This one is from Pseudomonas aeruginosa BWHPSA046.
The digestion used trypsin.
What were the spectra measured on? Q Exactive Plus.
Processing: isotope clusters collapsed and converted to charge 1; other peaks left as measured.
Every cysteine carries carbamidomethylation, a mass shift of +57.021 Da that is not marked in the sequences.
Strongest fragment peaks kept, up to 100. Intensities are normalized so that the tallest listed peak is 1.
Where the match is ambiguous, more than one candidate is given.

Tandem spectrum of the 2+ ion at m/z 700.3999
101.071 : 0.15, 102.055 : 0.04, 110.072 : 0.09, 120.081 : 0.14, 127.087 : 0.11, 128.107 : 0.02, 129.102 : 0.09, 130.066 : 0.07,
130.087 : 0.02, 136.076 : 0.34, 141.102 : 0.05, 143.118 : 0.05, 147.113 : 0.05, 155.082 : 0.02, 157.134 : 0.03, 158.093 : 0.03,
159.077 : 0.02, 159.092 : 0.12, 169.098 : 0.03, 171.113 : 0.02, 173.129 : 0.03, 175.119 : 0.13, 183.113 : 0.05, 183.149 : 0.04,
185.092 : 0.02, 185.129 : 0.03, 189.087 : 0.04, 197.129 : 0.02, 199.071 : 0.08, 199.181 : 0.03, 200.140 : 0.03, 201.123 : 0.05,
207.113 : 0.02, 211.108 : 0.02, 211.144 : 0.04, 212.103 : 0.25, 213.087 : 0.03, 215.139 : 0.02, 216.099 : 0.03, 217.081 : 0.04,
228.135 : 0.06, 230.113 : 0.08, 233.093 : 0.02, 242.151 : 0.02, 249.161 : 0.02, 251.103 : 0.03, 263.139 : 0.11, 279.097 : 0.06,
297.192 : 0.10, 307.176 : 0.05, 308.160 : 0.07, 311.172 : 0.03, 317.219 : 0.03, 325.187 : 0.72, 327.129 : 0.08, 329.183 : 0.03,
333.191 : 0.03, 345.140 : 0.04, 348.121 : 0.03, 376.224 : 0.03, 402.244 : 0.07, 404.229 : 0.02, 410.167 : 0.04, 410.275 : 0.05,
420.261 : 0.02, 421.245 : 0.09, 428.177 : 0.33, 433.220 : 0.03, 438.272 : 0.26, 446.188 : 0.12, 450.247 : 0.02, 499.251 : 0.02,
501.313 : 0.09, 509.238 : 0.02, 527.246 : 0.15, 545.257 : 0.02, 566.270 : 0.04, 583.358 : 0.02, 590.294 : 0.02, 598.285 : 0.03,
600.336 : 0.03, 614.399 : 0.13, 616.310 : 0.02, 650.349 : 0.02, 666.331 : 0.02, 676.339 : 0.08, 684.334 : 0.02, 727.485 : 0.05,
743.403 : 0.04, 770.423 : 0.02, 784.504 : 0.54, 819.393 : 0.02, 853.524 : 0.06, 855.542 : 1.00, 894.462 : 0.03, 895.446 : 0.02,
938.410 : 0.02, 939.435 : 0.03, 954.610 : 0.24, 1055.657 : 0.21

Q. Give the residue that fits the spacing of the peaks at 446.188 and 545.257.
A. Observed difference: 99.069. Matching residue: valine (V). Residue mass: 99.068.

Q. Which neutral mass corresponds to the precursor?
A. 1398.785 Da = 2 × (m/z − 1.00728).

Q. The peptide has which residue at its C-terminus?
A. Arginine, i.e. R.

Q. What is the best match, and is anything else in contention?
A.
1. DTQTVAGLIVNLR	99%

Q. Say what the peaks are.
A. 101.071 [immonium Q] | 143.118 [VA-CO internal] | 158.093 [y1-NH3] | 171.113 [VA internal] | 173.129 [TV-CO internal] | 175.119 [y1] | 183.113 [TV-H2O internal] | 189.087 [a2] | 199.071 [b2-H2O] | 200.140 [NL-CO internal] | 201.123 [TV internal] | 212.103 [TQ-H2O internal] | 217.081 [b2] | 228.135 [NL internal] | 230.113 [TQ internal] | 242.151 [AGL internal] | 311.172 [QTV-H2O internal] | 327.129 [b3-H2O] | 329.183 [QTV internal] | 345.140 [b3] | 402.244 [y3] | 428.177 [b4-H2O] | 446.188 [b4] | 501.313 [y4] | 527.246 [b5-H2O] | 545.257 [b5] | 583.358 [y11-H2O²⁺] | 598.285 [b6-H2O] | 614.399 [y5] | 727.485 [y6] | 784.504 [y7] | 855.542 [y8] | 954.610 [y9] | 1055.657 [y10]

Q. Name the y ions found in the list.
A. y1, y3, y4, y5, y6, y7, y8, y9 and y10.

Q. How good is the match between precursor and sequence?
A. We calculate m/z 700.3988, so the error is +1.5 ppm.

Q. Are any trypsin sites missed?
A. Zero.

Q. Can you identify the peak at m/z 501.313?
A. m/z 501.313 is due to y4, that is, the last 4 residues (VNLR), charge 1+.